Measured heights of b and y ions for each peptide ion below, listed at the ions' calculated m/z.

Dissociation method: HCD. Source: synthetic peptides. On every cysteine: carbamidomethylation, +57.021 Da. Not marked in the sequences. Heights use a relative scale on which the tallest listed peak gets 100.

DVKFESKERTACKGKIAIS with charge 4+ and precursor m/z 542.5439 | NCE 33
(106.050 100) (y1), (215.103 21) (b2), (219.134 15) (y2), (343.198 4) (b3), (490.266 13) (b4), (516.956 13) (y14^3+),
(527.268 16) (b13^3+), (588.372 9) (y6), (588.974 15) (b15^3+), (608.993 38) (y16^3+), (619.309 26) (b5), (626.668 10) (b16^3+),
(650.347 74) (b17^3+), (651.691 43) (y17^3+), (667.366 12) (y12^2+), (688.042 40) (b18^3+), (731.414 7) (y13^2+), (774.930 5) (y14^2+),
(912.985 6) (y16^2+)

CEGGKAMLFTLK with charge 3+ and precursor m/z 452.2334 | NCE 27
(147.113 51) (y1), (254.660 4) (y4^2+), (260.197 20) (y2), (290.081 25) (b2), (302.131 6) (b6^2+), (311.202 3) (y5^2+),
(347.102 4) (b3), (361.245 22) (y3), (367.652 4) (b7^2+), (404.123 4) (b4), (424.194 2) (b8^2+), (476.288 6) (y8^2+),
(504.799 8) (y9^2+), (508.313 47) (y4), (532.218 4) (b5), (533.310 100) (y10^2+), (597.831 26) (y11^2+), (603.255 7) (b6),
(621.397 47) (y5), (734.296 7) (b7), (752.438 20) (y6), (823.475 26) (y7), (847.380 2) (b8), (1095.496 3) (b10)

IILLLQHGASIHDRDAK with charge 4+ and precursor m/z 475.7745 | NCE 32
(147.113 81) (y1), (218.150 38) (y2), (227.175 100) (b2), (340.259 11) (b3), (371.186 12) (y6^2+), (483.252 19) (y13^3+),
(489.278 14) (y4), (520.946 40) (y14^3+), (535.273 34) (y10^2+), (558.641 37) (y15^3+), (603.802 86) (y11^2+), (604.305 78) (y5),
(667.832 25) (y12^2+), (724.374 93) (y13^2+), (741.364 22) (y6), (780.916 46) (y14^2+), (837.458 15) (y15^2+), (1069.538 19) (y10)

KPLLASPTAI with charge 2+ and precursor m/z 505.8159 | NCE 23
(132.102 54) (y1), (203.139 51) (y2), (226.155 3) (b2), (304.187 2) (y3), (339.239 4) (b3), (354.226 2) (b7^2+),
(401.239 17) (y4), (404.750 12) (b8^2+), (440.269 32) (b9^2+), (452.323 11) (b4), (488.271 12) (y5), (523.360 20) (b5),
(559.309 3) (y6), (610.392 23) (b6), (672.393 1) (y7), (707.445 3) (b7), (785.477 1) (y8), (808.493 69) (b8),
(879.530 100) (b9), (882.529 1) (y9)

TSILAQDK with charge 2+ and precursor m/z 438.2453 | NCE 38
(147.113 86) (y1), (189.087 39) (b2), (262.140 65) (y2), (390.198 21) (y3), (461.235 89) (y4), (574.320 100) (y5),
(687.404 35) (y6)

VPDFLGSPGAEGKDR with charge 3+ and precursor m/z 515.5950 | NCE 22
(175.119 5) (y1), (197.128 19) (b2), (238.135 6) (y4^2+), (302.656 2) (y5^2+), (312.155 9) (b3), (338.175 4) (y6^2+),
(415.212 24) (y8^2+), (458.728 8) (y9^2+), (459.224 10) (b4), (475.262 9) (y4), (487.239 70) (y10^2+), (543.781 49) (y11^2+),
(572.308 11) (b5), (604.305 8) (y5), (617.315 34) (y12^2+), (629.329 3) (b6), (674.828 100) (y13^2+), (675.342 63) (y6),
(685.833 5) (b14^2+), (716.361 6) (b7), (723.355 70) (y14^2+), (732.363 3) (y7), (829.416 8) (y8), (870.436 4) (b9),
(941.473 2) (b10), (973.470 2) (y10)

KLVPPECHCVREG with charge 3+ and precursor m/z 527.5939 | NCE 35
(242.186 2) (b2), (341.255 5) (b3), (361.183 1) (y3), (379.174 2) (y6^2+), (438.307 1) (b4), (459.189 3) (y7^2+),
(460.251 2) (y4), (523.711 1) (y8^2+), (572.237 23) (y9^2+), (620.282 6) (y5), (620.763 100) (y10^2+), (664.403 1) (b6),
(670.298 6) (y11^2+), (726.840 1) (y12^2+), (757.341 3) (y6), (824.433 1) (b7), (917.372 3) (y7), (1046.414 2) (y8),
(1143.467 8) (y9), (1240.520 2) (y10)

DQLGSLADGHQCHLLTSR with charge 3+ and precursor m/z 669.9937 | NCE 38
(175.119 15) (y1), (244.093 100) (b2), (262.151 12) (y2), (357.177 6) (b3), (363.199 26) (y3), (476.283 29) (y4),
(507.761 1) (y8^2+), (576.291 14) (y9^2+), (589.367 21) (y5), (604.801 29) (y10^2+), (662.315 13) (y11^2+), (697.833 15) (y12^2+),
(726.426 21) (y6), (754.375 7) (y13^2+), (797.891 5) (y14^2+), (826.402 15) (y15^2+), (882.944 5) (y16^2+), (886.456 39) (y7),
(1014.515 37) (y8), (1151.574 7) (y9), (1208.595 13) (y10), (1323.622 9) (y11), (1394.659 6) (y12)

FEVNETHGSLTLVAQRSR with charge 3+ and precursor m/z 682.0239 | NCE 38
(175.119 48) (y1), (262.151 5) (y2), (277.118 100) (b2), (376.187 4) (b3), (490.230 6) (b4), (565.836 6) (y10^2+),
(594.346 74) (y11^2+), (617.348 8) (y5), (662.876 65) (y12^2+), (713.400 56) (y13^2+), (716.416 7) (y6), (777.921 27) (y14^2+),
(834.942 59) (y15^2+), (884.477 39) (y16^2+), (930.548 7) (y8)

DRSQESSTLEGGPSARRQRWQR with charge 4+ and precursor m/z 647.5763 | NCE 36
(175.119 24) (y1), (308.638 15) (b5^2+), (485.599 100) (y12^3+), (487.226 24) (b4), (528.614 11) (y13^3+), (566.308 31) (y14^3+),
(599.991 15) (y15^3+), (648.316 44) (b18^3+), (701.026 15) (y18^3+), (703.301 21) (b6), (727.895 56) (y12^2+), (772.723 40) (y20^3+),
(790.333 24) (b7), (792.417 46) (y13^2+), (848.959 27) (y14^2+), (891.380 52) (b8), (899.483 18) (y15^2+), (1004.464 14) (b9)

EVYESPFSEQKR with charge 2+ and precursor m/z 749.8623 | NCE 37
(175.119 22) (y1), (229.118 31) (b2), (303.214 4) (y2), (392.182 7) (b3), (397.711 4) (y6^2+), (431.272 13) (y3),
(446.238 18) (y7^2+), (489.754 9) (y8^2+), (521.224 1) (b4), (560.315 7) (y4), (635.807 2) (y10^2+), (647.347 28) (y5),
(794.416 25) (y6), (891.468 100) (y7), (978.500 66) (y8), (1107.543 35) (y9), (1270.606 29) (y10)

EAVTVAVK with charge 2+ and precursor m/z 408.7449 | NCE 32
(147.113 39) (y1), (201.087 14) (b2), (246.181 31) (y2), (259.171 2) (y5^2+), (300.155 1) (b3), (308.705 2) (y6^2+),
(317.218 62) (y3), (416.287 42) (y4), (517.334 100) (y5), (616.403 30) (y6), (687.440 5) (y7)

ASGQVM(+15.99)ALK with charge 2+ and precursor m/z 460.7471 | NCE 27
(147.113 31) (y1), (159.076 53) (b2), (260.197 17) (y2), (331.234 9) (y3), (344.156 5) (b4), (353.202 6) (y6^2+),
(381.713 7) (y7^2+), (425.229 34) (y8^2+), (443.225 16) (b5), (478.269 31) (y4), (577.338 52) (y5), (590.260 4) (b6),
(705.396 29) (y6), (762.418 100) (y7), (774.381 67) (b8), (849.450 24) (y8)